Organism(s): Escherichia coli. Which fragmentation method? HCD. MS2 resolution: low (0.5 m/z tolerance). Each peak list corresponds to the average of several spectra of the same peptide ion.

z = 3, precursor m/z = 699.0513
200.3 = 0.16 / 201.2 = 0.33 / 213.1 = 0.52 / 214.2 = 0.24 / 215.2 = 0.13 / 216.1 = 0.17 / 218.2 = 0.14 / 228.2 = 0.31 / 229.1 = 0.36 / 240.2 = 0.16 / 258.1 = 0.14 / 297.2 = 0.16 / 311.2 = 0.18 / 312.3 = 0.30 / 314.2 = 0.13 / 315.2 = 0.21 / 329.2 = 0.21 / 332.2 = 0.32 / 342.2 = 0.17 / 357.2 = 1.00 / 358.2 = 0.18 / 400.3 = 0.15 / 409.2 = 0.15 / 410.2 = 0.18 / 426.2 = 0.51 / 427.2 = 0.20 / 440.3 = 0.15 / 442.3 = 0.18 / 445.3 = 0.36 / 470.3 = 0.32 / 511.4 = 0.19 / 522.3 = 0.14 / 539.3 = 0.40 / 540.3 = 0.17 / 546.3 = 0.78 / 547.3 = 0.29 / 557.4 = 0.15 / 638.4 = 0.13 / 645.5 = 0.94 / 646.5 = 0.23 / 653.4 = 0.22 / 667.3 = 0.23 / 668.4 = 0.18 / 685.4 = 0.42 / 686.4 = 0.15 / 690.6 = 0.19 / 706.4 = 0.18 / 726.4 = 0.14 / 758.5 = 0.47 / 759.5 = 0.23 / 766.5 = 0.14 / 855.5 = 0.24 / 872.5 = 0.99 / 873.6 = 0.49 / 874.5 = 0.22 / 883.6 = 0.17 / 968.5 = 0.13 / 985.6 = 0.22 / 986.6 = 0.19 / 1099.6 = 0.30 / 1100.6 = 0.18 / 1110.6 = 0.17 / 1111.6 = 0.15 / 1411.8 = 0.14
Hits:
  VEQISQPDVNINLVTLNAK (confidence 99%)
Chemical formula: C91H155N25O31 | Theoretical neutral mass: 2094.1321 Da | Intensity explained: 64% | Bonds covered: 14 of 18
Fragment annotation:
a2+ 201.2
y2+ 218.2
b2+ 229.1
y3-H2O+ 314.2
y3-NH3+ 315.2
a3+ 329.2
y3+ 332.2
b3+ 357.2
b3+ isotope 358.2
a4+ 442.3
y4+ 445.3
b4+ 470.3
b5-H2O+ 539.3
y5+ 546.3
y5+ isotope 547.3
b5+ 557.4
y6+ 645.5
y6+ isotope 646.5
b6-H2O+ 667.3
b6+ 685.4
b6+ isotope 686.4
y13++ 706.4
y7+ 758.5
y7+ isotope 759.5
b14-H2O++ 766.5
y8-NH3+ 855.5
y8+ 872.5
y8+ isotope 873.6
y9+ 985.6
y10+ 1099.6
y10+ isotope 1100.6
b10+ 1110.6
b10+ isotope 1111.6